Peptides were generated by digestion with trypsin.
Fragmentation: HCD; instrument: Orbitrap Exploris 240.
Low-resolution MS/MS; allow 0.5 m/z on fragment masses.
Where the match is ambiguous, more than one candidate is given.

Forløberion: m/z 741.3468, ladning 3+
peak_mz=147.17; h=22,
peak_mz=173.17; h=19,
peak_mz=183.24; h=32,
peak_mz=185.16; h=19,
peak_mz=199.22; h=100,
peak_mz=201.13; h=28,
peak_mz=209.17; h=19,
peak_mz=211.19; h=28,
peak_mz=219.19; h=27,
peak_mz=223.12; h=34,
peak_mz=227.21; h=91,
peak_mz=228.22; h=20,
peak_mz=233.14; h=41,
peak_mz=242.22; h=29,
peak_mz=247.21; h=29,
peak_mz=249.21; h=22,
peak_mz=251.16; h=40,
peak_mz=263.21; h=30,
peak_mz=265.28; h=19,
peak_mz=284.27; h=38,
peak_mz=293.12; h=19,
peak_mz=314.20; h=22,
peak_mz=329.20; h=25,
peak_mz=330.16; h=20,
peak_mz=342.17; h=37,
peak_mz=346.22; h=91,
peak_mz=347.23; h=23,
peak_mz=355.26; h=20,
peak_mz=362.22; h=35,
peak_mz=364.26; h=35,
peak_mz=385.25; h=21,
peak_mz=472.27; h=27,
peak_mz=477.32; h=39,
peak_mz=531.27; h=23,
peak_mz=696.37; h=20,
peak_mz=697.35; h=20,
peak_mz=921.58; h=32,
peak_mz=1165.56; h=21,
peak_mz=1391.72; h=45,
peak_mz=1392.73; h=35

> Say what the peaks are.
147.17: y1 | 284.27: y2 | 385.25: y3 | 472.27: y4 | 921.58: y8 | 1165.56: y10 | 1391.72: y12 | 696.37: y12^2 | 251.16: b2 | 364.26: b3 | 477.32: b4 | 233.14: b2-H2O | 346.22: b3-H2O | 223.12: a2 | 1392.73: y12+i

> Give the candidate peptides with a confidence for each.
YSLLQPEPEDESNTFSTHK 0.99

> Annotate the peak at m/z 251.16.
Ion: b2. m/z: 251.16. Corresponds to the first 2 residues (YS), charge 1+.